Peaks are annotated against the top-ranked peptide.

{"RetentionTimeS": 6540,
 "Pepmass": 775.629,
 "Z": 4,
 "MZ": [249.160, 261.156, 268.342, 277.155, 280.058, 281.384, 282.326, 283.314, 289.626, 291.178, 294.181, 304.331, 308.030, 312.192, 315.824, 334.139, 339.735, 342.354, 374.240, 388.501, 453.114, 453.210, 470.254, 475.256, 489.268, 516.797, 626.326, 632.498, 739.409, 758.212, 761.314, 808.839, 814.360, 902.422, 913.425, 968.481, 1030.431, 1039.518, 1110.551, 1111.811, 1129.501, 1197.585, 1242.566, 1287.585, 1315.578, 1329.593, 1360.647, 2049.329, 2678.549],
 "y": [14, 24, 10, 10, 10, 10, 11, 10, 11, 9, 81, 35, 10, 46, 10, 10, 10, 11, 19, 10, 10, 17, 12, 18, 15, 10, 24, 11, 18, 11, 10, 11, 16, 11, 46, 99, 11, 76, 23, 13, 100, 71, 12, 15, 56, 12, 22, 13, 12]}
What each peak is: 1129.501 b10+, 968.481 y9+, 294.181 int. LPT-H2O, 1039.518 y10+, 1197.585 y12+, 1315.578 b11+, 913.425 b8+, 312.192 int. LPT, 261.156 y2+, 626.326 y5+, 1110.551 y11+, 1360.647 y13+, 374.240 y3+, 475.256 int. PTLY, 739.409 y6+, 453.210 int. HVTD, 814.360 b7+, 489.268 y4+, 1287.585 a11+, 249.160 int. LY-CO, 277.155 int. LY
Leading candidate: VSMDLMHVTDWLPTLYSAAGGDIHDLNK
Chance of being right: 0.99
Explained intensity: 71% | Backbone bonds with an ion: 14 of 27

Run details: Proteins were proteolysed with trypsin. Note that the instrument was Q Exactive.